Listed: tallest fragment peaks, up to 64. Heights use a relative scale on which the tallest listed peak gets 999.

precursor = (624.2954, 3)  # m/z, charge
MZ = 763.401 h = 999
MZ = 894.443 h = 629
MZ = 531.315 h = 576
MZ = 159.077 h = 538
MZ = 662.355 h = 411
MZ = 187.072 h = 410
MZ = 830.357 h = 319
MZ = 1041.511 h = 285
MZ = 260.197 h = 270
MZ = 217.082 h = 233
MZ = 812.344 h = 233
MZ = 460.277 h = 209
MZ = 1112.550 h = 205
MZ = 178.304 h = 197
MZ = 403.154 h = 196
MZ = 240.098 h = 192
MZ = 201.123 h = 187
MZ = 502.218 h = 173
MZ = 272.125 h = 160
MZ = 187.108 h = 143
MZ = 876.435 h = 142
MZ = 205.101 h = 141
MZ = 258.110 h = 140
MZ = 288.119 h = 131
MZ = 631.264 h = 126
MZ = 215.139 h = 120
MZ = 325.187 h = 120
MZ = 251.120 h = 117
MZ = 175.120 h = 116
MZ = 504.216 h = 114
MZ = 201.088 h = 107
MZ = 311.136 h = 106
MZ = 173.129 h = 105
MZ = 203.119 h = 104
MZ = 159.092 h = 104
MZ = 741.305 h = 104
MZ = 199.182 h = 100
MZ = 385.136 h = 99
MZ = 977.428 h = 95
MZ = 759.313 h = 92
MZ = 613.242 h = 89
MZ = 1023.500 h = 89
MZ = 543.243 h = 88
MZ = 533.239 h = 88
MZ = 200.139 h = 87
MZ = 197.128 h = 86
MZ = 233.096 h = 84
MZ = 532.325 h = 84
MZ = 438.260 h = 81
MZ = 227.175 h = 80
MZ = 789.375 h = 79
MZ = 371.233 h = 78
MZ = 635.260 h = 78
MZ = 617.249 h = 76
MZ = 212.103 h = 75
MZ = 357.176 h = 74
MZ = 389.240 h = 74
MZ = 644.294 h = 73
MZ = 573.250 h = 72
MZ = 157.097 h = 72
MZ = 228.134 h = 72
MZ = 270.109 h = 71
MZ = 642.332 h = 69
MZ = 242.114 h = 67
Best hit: N[Deamidated]ATN[Deamidated]VEQAFMTMAAEIK
ID confidence: 99%
Other possibilities: none in contention
PTMs: deamidation on N1 and deamidation on N4
Elemental formula: C79H127N19O29S2
Calculated monoisotopic mass: 1869.8489 Da
Share of listed intensity explained: 71%
Stretches of unproven order: N1-A2, N4-V5, I16-K17
Assignments:
| m/z | ion |
|---|---|
| 260.20 | y2 |
| 389.24 | y3 |
| 460.28 | y4 |
| 531.32 | y5 |
| 662.36 | y6 |
| 763.40 | y7 |
| 894.44 | y8 |
| 1041.51 | y9 |
| 1112.55 | y10 |
| 187.07 | b2 |
| 288.12 | b3 |
| 502.22 | b5 |
| 631.26 | b6 |
| 759.31 | b7 |
| 830.36 | b8 |
| 977.43 | b9 |
| 371.23 | y3-18 |
| 876.44 | y8-18 |
| 1023.50 | y9-18 |
| 270.11 | b3-18 |
| 385.14 | b4-18 |
| 613.24 | b6-18 |
| 741.31 | b7-18 |
| 812.34 | b8-18 |
| 159.08 | a2 |
| 201.09 | int(AE) |
| 205.10 | int(MT-28) |
| 217.08 | int(TN[Deamidated]) |
| 233.10 | int(MT) |
| 240.10 | int(EQ-18) |
| 258.11 | int(EQ) |
| 272.13 | int(AAE) |
| 357.18 | int(VEQ) |

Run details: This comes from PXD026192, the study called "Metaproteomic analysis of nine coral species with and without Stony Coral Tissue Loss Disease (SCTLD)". Digested with trypsin. Instrument used: Orbitrap Fusion Lumos.